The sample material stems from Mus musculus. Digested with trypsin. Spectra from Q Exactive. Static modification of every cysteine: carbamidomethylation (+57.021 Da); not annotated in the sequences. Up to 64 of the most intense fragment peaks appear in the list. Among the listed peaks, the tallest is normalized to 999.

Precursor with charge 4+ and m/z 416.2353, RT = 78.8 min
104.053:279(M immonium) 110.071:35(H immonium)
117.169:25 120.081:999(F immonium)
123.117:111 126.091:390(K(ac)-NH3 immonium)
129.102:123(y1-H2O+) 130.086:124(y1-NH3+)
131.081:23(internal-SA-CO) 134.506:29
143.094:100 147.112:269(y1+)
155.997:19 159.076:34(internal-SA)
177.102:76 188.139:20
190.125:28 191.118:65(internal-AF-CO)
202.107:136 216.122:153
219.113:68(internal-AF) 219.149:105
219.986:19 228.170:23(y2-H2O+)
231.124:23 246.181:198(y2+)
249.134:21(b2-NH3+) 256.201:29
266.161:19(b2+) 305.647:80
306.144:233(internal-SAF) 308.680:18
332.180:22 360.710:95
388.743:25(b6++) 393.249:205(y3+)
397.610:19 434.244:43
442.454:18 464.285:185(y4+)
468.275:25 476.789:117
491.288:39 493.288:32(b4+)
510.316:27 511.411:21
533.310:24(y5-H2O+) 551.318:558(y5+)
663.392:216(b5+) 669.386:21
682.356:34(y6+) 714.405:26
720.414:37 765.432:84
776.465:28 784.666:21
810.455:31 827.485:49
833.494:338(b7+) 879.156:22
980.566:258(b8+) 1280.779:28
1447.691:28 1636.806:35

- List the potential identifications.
  KHNLK(+42.01)LGFMSAFVK [0.99]